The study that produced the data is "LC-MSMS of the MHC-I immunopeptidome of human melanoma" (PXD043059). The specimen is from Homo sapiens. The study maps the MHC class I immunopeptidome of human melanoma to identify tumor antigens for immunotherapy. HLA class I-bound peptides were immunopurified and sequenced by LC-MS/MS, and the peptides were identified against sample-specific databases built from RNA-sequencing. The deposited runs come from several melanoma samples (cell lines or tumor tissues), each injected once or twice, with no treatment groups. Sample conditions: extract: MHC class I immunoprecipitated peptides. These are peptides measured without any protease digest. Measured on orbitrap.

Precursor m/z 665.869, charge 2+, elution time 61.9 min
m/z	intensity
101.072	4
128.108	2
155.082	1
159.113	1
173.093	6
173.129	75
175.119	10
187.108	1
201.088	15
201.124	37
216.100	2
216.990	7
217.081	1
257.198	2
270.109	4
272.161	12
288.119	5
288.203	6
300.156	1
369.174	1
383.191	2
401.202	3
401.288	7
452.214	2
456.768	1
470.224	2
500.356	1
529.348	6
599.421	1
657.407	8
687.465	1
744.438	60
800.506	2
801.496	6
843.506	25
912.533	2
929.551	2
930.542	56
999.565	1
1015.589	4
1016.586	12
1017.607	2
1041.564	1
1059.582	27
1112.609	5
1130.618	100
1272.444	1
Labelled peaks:
- y1 +R, 175.119
- y2 +L, 288.203
- y3 +I, 401.288
- y4 +Q, 529.348
- y5 +Q, 657.407
- y6 +S, 744.438
- y7 +V, 843.506
- y8 +S, 930.542
- y9 +E, 1059.582
- y10 +A, 1130.618
- b2 +TV, 201.124
- b3 +A, 272.161
- b4 +E, 401.202
- y8-H2O, 912.533
- y8-H2O(2+), 456.768
- y9-H2O, 1041.564
- y10-H2O, 1112.609
- b4-H2O, 383.191
- b5-H2O, 470.224
- a2, 173.129
- int(SV-CO), 159.113
- int(AE-CO), 173.093
- int(SV), 187.108
- int(AE), 201.088
- int(SQ), 216.100
- int(ES), 217.081
- int(AES-H2O), 270.109
- int(AES), 288.119
- int(VAE), 300.156
- imm. Q, 101.072
Rank 1: TVAESVSQQILR
Estimated confidence: firm
Runners-up: nothing close
Modified residues: none
Share of listed intensity explained: 91%
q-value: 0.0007
From protein: Active regulator of SIRT1 (RPS19BP1, Q86WX3)
Species: Homo sapiens
Residues the ladder does not order: T1-V2